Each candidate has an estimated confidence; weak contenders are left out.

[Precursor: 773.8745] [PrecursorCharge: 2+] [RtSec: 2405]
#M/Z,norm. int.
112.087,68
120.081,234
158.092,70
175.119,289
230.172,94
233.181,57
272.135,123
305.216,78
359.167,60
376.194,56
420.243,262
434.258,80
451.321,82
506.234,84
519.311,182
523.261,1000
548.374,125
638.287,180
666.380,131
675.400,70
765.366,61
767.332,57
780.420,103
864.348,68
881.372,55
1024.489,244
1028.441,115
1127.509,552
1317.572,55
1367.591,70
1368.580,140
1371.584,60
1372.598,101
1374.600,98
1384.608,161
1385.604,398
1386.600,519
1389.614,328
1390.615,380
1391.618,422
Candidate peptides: {"[TMTpro]-DVFNEDFSNR": "99%"}
Modifications: a TMTpro tag on the N-terminus | Molecular formula: C61[13C]7H100N16[15N]2O23 | Theoretical neutral mass: 1545.7384 Da | Error: -2.6 ppm | Bond coverage: 8 of 9 | Source protein: Sentrin-specific protease 5 (SENP5, Q96HI0) | Protein positions: 531-540 | Organism: Homo sapiens | Neutral mass: 1545.734 Da | Order not fixed by the main ion series: S8-N9
Assigned peaks: y1 (175.12) | y3 (376.19) | y4 (523.26) | y5 (638.29) | y6 (767.33) | y7 (881.37) | y8 (1028.44) | y9 (1127.51) | b1 (420.24) | b2 (519.31) | b3 (666.38) | b4 (780.42) | b6 (1024.49) | y1-NH3 (158.09) | y2-NH3 (272.14) | y3-NH3 (359.17) | y4-NH3 (506.23) | y7-NH3 (864.35) | p-NH3(2+) (765.37) | immonium R-NH3 (112.09) | immonium F (120.08) | whole tag (305.22)

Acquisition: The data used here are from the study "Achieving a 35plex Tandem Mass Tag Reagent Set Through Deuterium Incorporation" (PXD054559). The biological source of the sample is Homo sapiens. Experimental condition: material: cells. For digestion, trypsin was used. Frag. method: HCD.